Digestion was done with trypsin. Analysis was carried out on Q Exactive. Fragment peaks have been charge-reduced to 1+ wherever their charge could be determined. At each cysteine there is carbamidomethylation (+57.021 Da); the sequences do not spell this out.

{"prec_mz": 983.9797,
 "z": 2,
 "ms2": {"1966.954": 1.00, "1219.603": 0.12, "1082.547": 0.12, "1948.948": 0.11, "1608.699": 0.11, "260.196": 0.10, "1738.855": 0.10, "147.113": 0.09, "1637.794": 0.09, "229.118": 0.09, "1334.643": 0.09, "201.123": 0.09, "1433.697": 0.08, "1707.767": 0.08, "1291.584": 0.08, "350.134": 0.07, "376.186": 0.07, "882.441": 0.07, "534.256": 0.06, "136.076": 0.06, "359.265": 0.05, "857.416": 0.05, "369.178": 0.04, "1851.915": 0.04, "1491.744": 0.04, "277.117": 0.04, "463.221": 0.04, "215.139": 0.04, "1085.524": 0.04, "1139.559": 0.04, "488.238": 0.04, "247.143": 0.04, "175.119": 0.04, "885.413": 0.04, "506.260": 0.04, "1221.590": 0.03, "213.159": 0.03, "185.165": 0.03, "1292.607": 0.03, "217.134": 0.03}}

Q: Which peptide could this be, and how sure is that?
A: DLTGFVDHSLSCFEVLK - 99%

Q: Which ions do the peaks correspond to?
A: y1 147.113, internal-VL-CO 185.165, a2 201.123, internal-VL 213.159, internal-LT 215.139, b2 229.118, internal-FV 247.143, y2 260.196, internal-FE 277.117, y3 359.265, b4-H2O 369.178, internal-FEV 376.186, a5 506.260, b5 534.256, a8 857.416, y7 882.441, b8 885.413, y9 1082.547, b10 1085.524, y10 1219.603, y11 1334.643, y12 1433.697, b14 1608.699, y14 1637.794, b15 1707.767, y15 1738.855, y16 1851.915, precursor 1966.954

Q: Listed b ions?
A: b2, b5, b8, b10, b14 and b15.